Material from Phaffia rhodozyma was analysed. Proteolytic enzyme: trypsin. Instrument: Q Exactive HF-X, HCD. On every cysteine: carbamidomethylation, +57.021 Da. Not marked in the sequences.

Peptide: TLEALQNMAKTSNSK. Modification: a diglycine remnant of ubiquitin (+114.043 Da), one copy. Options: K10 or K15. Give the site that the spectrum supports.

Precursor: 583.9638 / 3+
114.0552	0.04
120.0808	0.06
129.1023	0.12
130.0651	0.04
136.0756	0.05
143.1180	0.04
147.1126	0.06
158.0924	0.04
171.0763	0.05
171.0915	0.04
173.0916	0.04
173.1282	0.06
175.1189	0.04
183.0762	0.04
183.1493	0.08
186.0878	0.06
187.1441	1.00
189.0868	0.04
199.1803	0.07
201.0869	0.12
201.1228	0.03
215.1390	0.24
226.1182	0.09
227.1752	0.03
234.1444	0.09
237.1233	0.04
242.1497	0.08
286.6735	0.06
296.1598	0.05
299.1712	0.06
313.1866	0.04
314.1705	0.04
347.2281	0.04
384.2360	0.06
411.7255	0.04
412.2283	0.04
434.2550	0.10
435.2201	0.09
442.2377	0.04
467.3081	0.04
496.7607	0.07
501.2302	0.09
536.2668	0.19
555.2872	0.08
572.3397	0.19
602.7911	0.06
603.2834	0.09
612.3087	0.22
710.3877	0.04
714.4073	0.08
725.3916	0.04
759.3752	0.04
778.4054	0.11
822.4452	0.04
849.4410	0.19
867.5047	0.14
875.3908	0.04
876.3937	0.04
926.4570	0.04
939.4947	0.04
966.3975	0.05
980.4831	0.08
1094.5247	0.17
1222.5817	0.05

K10 accounts for y2 at 234.1444, y4 at 435.2201 and y5 at 536.2668, which K15 cannot do. Localized to K10: TLEALQNMAK[GG]TSNSK.

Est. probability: 0.99
Peak assignments: a2 at 187.1441, b2 at 215.1390, y5 at 536.2668, y7 at 849.4410, y9 at 1094.5247, y1-H2O at 129.1023, internal EA at 201.0869, y6 at 778.4054, y4 at 435.2201, y10-NH3++ at 603.2834, y2 at 234.1444, y8 at 980.4831, internal LQ at 242.1497, y1 at 147.1126, y10-H2O++ at 602.7911, y10 at 1222.5817, internal LEA-H2O at 296.1598, internal TS-H2O at 171.0763, internal EA-H2O at 183.0762, internal ALQ at 313.1866, y13-H2O++ at 759.3752, internal EA-CO at 173.0916, internal LEA at 314.1705, internal TS at 189.0868